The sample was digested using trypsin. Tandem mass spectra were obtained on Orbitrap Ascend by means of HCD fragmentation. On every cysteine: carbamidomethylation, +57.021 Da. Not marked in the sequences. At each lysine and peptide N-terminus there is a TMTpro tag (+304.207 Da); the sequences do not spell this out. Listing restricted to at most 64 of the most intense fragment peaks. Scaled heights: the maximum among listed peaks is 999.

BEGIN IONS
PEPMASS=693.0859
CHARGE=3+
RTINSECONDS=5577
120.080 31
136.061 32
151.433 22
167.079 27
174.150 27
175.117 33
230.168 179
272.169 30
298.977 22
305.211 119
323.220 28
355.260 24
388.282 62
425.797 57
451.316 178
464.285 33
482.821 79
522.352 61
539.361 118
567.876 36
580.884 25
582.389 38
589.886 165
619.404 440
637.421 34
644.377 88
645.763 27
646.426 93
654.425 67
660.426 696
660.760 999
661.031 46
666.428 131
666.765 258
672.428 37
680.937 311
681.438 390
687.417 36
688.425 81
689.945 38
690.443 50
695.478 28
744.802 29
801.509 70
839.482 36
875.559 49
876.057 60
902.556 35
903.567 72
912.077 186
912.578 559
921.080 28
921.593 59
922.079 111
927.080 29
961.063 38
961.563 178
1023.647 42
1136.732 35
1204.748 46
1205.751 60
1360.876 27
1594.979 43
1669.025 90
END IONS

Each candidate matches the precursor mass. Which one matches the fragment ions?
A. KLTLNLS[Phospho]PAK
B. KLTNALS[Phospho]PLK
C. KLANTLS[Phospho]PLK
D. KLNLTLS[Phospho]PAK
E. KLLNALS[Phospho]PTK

D
Count of matched b and y ions: 6 for A, 3 for B, 3 for C, 8 for D and 3 for E.

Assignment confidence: 0.99
Annotated peaks: tag ion = 305.21 | b2++ = 425.80 | y1+ = 451.32 | b3++ = 482.82 | y2+ = 522.35 | b4++ = 539.36 | b5-H2O++ = 580.88 | b5++ = 589.89 | y3+ = 619.40 | b6-H2O++ = 637.42 | b6++ = 646.43 | precursor-H3PO4+++ = 660.43 | precursor-H3PO4+++ 13C = 660.76 | b7-H3PO4++ = 680.94 | b7-H3PO4++ 13C = 681.44 | y4-H3PO4+ = 688.43 | y5-H3PO4+ = 801.51 | y6-H3PO4+ = 902.56 | b7-H3PO4+ = 1360.88